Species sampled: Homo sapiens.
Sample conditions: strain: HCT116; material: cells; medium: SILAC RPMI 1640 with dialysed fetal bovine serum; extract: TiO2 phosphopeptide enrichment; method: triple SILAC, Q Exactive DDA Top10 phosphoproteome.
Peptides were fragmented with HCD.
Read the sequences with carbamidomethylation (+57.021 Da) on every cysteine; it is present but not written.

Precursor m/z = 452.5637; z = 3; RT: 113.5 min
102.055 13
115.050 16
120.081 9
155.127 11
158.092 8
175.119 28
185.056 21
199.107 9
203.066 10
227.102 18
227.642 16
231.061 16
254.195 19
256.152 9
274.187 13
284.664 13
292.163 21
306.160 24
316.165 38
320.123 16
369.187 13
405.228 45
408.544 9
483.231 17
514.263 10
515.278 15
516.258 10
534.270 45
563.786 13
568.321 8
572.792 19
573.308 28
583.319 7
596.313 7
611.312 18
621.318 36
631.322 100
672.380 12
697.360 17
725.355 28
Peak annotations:
y1 +R: 175.12
y2 +V: 274.19
y3 +M: 405.23
y4 +E: 534.27
y5 +P: 631.32
y5(2+): 316.17
y8(2+) +RLE: 515.28
y9(2+) +D: 572.79
y10(2+) +P: 621.32
b2 +GG: 115.05
b5 +PDR: 483.23
b6 +L: 596.31
b7 +E: 725.36
y1-NH3: 158.09
y4-H2O: 516.26
y9-H2O(2+): 563.79
a6: 568.32
a7: 697.36
EP-CO internal: 199.11
EP internal: 227.10
PDR internal: 369.19
DRLE internal: 514.26
PDRLE internal: 611.31
immonium E: 102.06
Shortlist: {"GGPDRLEPEMVR": "99%"}
PTMs: none
Molecular formula: C56H94N18O19S
Calculated monoisotopic mass: 1354.6663 Da
Error: +2.2 ppm
Backbone bonds with an ion: 10 of 11
Source protein: NGFI-A-binding protein 2 (NAB2, Q15742)
Species: Homo sapiens
Neutral mass: 1354.669 Da